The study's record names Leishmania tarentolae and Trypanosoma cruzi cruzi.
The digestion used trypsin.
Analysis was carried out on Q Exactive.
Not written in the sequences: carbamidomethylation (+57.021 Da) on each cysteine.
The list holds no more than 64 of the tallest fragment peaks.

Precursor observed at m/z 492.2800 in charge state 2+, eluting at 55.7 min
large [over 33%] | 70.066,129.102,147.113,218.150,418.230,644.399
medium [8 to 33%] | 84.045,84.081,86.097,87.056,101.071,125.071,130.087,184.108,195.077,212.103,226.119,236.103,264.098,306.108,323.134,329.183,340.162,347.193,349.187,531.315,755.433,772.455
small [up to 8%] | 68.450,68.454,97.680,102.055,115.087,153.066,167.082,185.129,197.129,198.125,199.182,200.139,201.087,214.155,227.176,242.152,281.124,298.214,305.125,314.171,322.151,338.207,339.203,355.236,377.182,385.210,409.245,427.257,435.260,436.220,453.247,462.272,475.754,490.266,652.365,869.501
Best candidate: NPQLLAEAK
Posterior probability: 0.99
Modified residues: none
Molecular formula: C43H74N12O14
Bond coverage: 8 of 8
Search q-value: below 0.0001
Source protein: Uncharacterized protein (LtaPh_0305800, A0A640K7D3)
Location: 203-211
Protein's organism: Leishmania tarentolae
Measured neutral mass: 982.545 Da
Residues whose order the peaks leave open: none
Identified fragments:
| m/z | ion |
|---|---|
| 70.066 | immonium P |
| 218.150 | y2 |
| 644.399 | y6 |
| 418.230 | y4 |
| 147.113 | y1 |
| 129.102 | y1-H2O |
| 531.315 | y5 |
| 101.071 | immonium Q |
| 86.097 | immonium L/I |
| 226.119 | int PQ |
| 84.081 | immonium K-NH3 |
| 195.077 | b2-NH3 |
| 130.087 | y1-NH3 |
| 323.134 | b3-NH3 |
| 184.108 | a2 |
| 340.162 | b3 |
| 755.433 | y7-NH3 |
| 772.455 | y7 |
| 87.056 | a1 |
| 347.193 | y3 |
| 84.045 | immonium E-H2O |
| 329.183 | y3-H2O |
| 212.103 | b2 |
| 339.203 | int PQL |
| 200.139 | y2-H2O |
| 436.220 | b4-NH3 |
| 322.151 | b3-H2O |
| 453.247 | b4 |
| 314.171 | int LAE |
| 185.129 | int LA |
| 201.087 | int AE |
| 227.176 | int LL |
| 435.260 | y8^2 |
| 385.210 | int LAEA |
| 102.055 | immonium E |
| 298.214 | int LLA |
| 427.257 | int LLAE |
| 198.125 | int PQ-CO |
| 652.365 | int PQLLAE |
| 355.236 | int QLL |
| 242.152 | int QL |
| 214.155 | int QL-CO |
| 199.182 | int LL-CO |